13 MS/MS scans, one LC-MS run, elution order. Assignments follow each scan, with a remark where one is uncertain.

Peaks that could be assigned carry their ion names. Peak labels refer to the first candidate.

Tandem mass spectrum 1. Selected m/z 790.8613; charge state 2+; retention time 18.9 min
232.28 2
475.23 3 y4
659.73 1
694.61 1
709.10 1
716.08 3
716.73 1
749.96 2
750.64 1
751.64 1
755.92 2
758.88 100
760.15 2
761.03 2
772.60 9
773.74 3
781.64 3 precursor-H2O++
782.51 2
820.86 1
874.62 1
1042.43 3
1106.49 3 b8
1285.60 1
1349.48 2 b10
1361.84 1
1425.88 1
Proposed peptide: (+229.16)-M(+15.99)EAATNQDQDGR
Probability correct: 0.60

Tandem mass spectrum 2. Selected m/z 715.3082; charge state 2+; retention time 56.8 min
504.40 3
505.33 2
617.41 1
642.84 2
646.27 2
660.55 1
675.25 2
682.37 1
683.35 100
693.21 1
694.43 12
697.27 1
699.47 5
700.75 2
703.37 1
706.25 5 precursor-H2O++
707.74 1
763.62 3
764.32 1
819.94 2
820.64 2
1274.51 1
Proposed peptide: (+229.16)-AC(+45.99)LGC(+45.99)M(+15.99)GAGPGR
Probability correct: 0.60

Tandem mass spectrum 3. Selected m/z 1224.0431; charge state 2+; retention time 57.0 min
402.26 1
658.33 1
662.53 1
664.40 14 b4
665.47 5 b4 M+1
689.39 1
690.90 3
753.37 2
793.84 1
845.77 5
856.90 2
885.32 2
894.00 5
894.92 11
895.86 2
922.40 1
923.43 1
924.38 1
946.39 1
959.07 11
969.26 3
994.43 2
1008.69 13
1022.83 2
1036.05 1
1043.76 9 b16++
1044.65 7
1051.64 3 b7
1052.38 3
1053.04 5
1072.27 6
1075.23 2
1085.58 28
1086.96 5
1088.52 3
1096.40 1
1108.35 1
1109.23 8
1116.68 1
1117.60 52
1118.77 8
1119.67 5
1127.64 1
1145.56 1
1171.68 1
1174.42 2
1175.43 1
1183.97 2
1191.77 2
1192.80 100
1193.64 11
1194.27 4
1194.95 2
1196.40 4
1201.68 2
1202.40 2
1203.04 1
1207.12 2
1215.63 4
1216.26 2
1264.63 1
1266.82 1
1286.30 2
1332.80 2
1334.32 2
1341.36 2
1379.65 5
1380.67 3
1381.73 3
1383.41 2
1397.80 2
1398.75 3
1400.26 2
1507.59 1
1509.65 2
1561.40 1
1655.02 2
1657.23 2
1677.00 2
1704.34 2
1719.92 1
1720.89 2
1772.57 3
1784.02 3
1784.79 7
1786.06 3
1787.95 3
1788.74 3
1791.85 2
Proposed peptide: (+229.16)-ATFDEEEGRDEYDEVAM(+15.99)PV
Probability correct: 0.90
Precursor mass error: +1.3 ppm
Residues the ladder does not order: A1-D4, G8-A16, M17-V19

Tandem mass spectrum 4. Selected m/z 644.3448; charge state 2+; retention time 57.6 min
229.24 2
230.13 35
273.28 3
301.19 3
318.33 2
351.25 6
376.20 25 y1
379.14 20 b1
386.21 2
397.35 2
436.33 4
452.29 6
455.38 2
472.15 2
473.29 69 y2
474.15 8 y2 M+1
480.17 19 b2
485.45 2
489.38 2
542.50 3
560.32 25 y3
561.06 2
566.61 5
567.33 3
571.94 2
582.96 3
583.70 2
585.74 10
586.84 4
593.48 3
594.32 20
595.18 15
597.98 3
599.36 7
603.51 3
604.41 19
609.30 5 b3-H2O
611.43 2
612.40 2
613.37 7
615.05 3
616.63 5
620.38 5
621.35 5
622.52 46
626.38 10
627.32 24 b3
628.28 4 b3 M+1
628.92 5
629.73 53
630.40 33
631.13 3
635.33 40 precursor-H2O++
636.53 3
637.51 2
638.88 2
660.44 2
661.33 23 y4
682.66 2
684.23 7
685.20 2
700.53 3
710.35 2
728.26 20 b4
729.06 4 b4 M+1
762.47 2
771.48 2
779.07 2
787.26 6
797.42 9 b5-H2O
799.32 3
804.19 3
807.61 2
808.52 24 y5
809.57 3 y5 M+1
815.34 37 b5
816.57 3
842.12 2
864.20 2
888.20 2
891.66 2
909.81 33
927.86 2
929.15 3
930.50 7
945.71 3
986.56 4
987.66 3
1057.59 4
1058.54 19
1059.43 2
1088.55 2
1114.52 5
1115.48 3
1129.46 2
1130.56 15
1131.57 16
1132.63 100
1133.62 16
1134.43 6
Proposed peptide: (+229.16)-C(+45.99)TFTSPK(+229.16)
Probability correct: 0.99
Precursor mass error: -1.4 ppm
Residues the ladder does not order: none

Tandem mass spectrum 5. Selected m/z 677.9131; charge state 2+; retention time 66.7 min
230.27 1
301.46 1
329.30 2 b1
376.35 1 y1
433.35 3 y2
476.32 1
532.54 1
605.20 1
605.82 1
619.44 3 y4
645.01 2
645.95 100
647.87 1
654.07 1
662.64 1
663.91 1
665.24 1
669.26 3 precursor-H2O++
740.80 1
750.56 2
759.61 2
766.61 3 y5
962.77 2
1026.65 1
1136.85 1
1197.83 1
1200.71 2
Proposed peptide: (+229.16)-VM(+15.99)IFSVGK(+229.16)
Probability correct: 0.90
Precursor mass error: +1.5 ppm
Residues the ladder does not order: M2-I3, S5-V6

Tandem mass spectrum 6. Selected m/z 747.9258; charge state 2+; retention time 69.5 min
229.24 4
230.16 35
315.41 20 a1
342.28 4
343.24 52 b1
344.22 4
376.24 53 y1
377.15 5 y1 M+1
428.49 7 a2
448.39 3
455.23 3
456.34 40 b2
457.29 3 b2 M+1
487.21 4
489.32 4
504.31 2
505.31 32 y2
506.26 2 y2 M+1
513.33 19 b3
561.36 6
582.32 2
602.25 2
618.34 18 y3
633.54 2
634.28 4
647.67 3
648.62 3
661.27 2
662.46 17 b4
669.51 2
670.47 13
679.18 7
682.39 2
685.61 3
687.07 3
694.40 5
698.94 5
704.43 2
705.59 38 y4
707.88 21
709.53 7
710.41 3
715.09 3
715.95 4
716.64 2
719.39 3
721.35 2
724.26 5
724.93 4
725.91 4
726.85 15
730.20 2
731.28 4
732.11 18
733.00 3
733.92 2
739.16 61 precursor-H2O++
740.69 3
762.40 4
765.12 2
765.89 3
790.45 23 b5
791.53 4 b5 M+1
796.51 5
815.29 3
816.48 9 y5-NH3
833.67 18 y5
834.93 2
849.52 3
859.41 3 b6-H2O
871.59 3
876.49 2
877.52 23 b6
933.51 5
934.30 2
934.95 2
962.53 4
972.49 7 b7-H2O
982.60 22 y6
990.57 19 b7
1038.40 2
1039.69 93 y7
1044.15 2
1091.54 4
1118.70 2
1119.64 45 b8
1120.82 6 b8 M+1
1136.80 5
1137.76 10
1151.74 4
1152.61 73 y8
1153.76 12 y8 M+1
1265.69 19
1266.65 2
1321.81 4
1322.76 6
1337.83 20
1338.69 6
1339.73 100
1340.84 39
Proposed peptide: (+229.16)-LLGC(+45.99)QSIEK(+229.16)
Probability correct: 0.99
Precursor mass error: +1.3 ppm
Residues the ladder does not order: none

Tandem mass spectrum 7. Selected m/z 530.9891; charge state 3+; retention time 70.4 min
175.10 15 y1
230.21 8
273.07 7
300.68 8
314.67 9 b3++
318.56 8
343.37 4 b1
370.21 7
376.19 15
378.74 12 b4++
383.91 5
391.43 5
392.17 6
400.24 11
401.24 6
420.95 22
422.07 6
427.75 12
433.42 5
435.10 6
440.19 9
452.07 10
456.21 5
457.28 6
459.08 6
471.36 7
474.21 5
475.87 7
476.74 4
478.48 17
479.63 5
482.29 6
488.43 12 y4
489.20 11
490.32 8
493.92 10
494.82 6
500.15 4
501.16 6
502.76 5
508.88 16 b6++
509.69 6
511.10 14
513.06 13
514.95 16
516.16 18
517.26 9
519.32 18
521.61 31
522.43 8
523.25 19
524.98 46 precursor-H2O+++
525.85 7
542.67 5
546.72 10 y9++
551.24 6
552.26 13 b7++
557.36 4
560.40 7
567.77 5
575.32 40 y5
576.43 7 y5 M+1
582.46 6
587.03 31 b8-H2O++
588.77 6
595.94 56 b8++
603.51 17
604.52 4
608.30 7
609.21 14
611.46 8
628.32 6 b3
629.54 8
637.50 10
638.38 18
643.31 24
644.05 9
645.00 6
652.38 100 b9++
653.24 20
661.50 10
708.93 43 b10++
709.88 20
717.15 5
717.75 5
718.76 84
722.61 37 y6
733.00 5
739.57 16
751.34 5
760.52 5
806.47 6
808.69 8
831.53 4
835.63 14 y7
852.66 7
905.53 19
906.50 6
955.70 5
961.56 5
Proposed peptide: (+229.16)-IREQLFSSLLR
Probability correct: 0.99
Precursor mass error: -0.1 ppm
Residues the ladder does not order: none

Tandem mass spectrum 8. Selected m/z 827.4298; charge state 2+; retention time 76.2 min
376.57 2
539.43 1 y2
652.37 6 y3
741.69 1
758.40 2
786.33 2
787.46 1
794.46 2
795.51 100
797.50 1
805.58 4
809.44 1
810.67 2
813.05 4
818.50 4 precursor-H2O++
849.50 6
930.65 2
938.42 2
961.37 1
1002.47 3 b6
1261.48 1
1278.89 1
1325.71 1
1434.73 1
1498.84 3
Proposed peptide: (+229.16)-VC(+45.99)M(+15.99)VYDLYK(+229.16)
Probability correct: 0.90
Precursor mass error: +4.1 ppm
Residues the ladder does not order: V1-D6, Y8-K9

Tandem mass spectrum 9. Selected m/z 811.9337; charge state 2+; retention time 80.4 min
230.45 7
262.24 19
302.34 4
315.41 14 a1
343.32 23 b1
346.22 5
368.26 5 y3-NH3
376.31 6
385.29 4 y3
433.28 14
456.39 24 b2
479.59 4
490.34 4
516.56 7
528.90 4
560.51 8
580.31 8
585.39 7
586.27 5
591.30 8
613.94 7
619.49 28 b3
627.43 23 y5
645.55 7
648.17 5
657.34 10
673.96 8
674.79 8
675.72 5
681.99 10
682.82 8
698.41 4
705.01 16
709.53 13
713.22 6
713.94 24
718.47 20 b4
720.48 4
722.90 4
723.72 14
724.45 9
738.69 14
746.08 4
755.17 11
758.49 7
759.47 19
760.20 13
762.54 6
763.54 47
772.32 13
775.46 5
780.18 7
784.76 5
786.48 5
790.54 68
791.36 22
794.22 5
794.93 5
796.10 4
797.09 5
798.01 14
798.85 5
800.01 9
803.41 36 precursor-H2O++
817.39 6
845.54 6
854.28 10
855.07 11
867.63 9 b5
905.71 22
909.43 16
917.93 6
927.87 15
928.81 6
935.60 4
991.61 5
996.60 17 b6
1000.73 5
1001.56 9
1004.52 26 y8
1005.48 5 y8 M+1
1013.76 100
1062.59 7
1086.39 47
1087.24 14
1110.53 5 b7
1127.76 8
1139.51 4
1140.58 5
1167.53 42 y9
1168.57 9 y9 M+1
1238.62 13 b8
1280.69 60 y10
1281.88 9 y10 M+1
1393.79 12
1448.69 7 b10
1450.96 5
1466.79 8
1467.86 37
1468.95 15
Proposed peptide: (+229.16)-ILYVC(+45.99)ENQPLR
Probability correct: 0.99
Precursor mass error: +0.3 ppm
Residues the ladder does not order: P9-L10

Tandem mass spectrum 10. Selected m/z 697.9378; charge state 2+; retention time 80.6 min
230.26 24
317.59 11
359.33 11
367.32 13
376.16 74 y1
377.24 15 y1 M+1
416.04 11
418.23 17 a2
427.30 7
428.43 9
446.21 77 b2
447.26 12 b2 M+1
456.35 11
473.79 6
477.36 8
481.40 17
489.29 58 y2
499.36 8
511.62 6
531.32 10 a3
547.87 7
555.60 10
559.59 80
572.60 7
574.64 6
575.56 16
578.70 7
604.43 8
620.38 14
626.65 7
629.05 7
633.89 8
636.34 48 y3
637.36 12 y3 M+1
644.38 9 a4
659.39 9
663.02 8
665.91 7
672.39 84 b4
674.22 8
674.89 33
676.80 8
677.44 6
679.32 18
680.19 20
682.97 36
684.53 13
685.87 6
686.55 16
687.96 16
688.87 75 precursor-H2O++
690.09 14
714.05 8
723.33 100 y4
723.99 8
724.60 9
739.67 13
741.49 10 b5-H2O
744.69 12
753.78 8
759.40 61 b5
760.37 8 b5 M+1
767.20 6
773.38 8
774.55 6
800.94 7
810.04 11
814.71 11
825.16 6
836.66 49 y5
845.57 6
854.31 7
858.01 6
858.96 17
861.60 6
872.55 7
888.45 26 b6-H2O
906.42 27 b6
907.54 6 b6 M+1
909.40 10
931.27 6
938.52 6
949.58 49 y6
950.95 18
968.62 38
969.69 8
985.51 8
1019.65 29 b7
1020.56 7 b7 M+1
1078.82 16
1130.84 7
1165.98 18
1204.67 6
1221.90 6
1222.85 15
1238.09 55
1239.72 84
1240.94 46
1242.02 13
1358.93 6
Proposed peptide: (+229.16)-SELLSFIK(+229.16)
Probability correct: 0.99
Precursor mass error: +1.7 ppm
Residues the ladder does not order: S1-E2

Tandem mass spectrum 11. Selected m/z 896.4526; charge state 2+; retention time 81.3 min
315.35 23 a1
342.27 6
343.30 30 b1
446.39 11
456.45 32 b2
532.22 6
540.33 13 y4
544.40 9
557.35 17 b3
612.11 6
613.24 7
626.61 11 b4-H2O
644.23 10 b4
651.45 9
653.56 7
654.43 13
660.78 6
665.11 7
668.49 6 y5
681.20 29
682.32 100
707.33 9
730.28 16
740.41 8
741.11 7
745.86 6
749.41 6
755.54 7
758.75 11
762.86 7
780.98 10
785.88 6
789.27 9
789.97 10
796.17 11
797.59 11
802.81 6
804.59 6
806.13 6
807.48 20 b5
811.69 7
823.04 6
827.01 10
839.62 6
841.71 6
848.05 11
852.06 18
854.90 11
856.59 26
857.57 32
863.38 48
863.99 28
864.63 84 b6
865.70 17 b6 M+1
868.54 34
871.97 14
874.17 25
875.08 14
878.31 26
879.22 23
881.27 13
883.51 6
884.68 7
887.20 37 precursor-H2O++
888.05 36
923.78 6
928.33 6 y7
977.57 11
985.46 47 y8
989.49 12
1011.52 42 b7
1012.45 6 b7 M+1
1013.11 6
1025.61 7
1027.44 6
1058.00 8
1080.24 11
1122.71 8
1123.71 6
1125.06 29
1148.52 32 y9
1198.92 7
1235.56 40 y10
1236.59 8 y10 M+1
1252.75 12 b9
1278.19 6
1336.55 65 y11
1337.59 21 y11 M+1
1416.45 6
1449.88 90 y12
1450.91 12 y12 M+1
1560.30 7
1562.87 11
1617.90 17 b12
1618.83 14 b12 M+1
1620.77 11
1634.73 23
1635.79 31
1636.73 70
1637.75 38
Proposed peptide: (+229.16)-LLTSYGFIQC(+45.99)SER
Probability correct: 0.99
Precursor mass error: +0.5 ppm
Residues the ladder does not order: C10-E12

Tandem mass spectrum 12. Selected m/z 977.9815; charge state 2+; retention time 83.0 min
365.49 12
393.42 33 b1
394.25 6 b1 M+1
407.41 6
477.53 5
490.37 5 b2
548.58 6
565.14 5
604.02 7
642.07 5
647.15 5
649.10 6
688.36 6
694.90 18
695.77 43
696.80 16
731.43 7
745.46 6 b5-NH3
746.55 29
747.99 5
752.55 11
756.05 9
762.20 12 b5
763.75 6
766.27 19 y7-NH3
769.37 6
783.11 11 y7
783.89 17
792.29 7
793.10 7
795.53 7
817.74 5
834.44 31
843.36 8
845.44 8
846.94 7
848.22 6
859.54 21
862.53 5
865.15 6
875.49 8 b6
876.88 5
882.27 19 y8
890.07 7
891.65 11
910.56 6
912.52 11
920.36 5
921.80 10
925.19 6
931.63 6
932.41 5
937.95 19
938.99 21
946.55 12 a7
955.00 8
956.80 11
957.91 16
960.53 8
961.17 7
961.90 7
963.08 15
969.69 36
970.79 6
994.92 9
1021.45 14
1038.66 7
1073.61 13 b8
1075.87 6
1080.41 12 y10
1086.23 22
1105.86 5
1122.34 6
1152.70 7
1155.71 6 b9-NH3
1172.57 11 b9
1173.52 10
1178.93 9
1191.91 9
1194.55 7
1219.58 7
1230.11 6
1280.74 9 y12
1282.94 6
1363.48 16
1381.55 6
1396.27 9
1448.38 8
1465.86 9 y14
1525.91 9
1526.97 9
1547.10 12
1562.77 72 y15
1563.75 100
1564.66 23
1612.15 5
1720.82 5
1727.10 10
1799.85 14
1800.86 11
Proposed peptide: (+229.16)-YPANSIVVVGGC(+45.99)PVC(+45.99)R
Probability correct: 0.99
Precursor mass error: -0.8 ppm
Residues the ladder does not order: A3-N4, G10-R16

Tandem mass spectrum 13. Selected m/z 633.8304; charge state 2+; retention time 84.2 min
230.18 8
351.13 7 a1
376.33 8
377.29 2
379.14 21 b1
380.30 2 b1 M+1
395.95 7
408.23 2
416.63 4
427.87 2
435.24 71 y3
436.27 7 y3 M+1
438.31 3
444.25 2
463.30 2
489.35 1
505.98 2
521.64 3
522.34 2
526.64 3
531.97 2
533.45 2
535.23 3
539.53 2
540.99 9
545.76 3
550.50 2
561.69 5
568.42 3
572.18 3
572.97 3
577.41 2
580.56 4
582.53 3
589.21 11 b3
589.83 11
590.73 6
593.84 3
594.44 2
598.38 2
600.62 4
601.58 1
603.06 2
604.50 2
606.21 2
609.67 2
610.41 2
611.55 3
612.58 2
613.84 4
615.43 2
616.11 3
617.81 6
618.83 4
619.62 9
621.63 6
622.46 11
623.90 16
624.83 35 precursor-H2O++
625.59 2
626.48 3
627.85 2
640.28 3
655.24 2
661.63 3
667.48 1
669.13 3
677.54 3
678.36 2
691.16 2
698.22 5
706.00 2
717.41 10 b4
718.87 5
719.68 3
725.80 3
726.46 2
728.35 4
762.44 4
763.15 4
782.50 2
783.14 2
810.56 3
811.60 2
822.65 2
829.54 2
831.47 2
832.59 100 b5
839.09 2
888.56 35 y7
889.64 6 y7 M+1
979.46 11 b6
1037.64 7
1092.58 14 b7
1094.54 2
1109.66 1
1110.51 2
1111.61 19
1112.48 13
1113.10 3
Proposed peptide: (+229.16)-C(+45.99)PLQDFLR
Probability correct: 0.99
Precursor mass error: -0.1 ppm
Residues the ladder does not order: P2-L3

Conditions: The specimen is from Homo sapiens. The study builds a cell-free 3D model of myxoid liposarcoma by decellularising patient-derived xenograft tumours grown in nude mice. Mass spectrometry characterised the protein composition of the scaffolds (four replicates), which were then repopulated with sarcoma cells with or without FUS::DDIT3 expression and studied by RNA sequencing. Decellularised scaffolds were homogenised, lysed in SDS/TEAB, reduced, alkylated (MMTS) and trypsin-digested by FASP, then TMT-labelled and analysed by LC-MS/MS on an Orbitrap Fusion. Experimental condition: material: decellularised tumour scaffold; clinical group: myxoid liposarcoma. Peptides were generated by digestion with trypsin. Peptides were fragmented with CID and the spectra were recorded on Orbitrap Fusion. Fragments were measured at unit resolution, so match them within 0.5 m/z.